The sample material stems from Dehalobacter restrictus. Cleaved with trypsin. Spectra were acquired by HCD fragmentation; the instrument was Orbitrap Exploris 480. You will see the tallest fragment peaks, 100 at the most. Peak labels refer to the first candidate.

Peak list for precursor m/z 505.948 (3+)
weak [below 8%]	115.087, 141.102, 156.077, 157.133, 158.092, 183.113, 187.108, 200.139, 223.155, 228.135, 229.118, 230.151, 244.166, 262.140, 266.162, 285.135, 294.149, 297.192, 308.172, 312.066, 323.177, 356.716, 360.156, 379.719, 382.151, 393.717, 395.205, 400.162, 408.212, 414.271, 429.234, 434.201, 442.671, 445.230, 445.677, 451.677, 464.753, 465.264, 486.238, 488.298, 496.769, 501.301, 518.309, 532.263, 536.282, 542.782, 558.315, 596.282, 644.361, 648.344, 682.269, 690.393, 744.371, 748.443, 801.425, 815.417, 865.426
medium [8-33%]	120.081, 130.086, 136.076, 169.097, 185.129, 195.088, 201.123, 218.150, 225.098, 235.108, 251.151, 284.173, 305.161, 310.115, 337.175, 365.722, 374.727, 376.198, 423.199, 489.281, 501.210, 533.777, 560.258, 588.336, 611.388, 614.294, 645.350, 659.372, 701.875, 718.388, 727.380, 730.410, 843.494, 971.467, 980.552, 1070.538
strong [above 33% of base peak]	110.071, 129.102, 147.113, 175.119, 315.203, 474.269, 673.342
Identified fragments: 147.11 y1 +K, 218.15 y2 +A, 315.20 y3 +P, 414.27 y4 +V, 501.30 y5 +S, 588.34 y6 +S, 659.37 y7 +A, 730.41 y8 +A, 843.49 y9 +I, 980.55 y10 +H, 644.36 y13(2+) +GHL, 701.88 y14(2+) +D, 229.12 b2 +ID, 423.20 b4 +GH, 536.28 b5 +L, 673.34 b6 +H, 337.18 b6(2+), 393.72 b7(2+) +I, 429.23 b8(2+) +A, 464.75 b9(2+) +A, 129.10 y1-H2O, 130.09 y1-NH3, 200.14 y2-H2O, 297.19 y3-H2O, 542.78 b11-H2O(2+), 201.12 a2, 395.21 a4, 645.35 a6, 141.10 int(PA-CO), 157.13 int(IA-CO), 169.10 int(PA), 185.13 int(IA), 187.11 int(SV), 195.09 int(GH), 223.16 int(HL-CO), 251.15 int(HL), 308.17 int(GHL), 310.12 int(DGH), 445.23 int(GHLH), 110.07 immonium H
Peptide: IDGHLHIAASSVPAK
P(correct): 99%
Runners-up: none
Elemental formula: C67H110N20O20 | Calculated monoisotopic mass: 1514.8205 Da | Explained intensity: 55% | Backbone bonds with an ion: 13 of 14 | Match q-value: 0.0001 | Protein's organism: Dehalobacter restrictus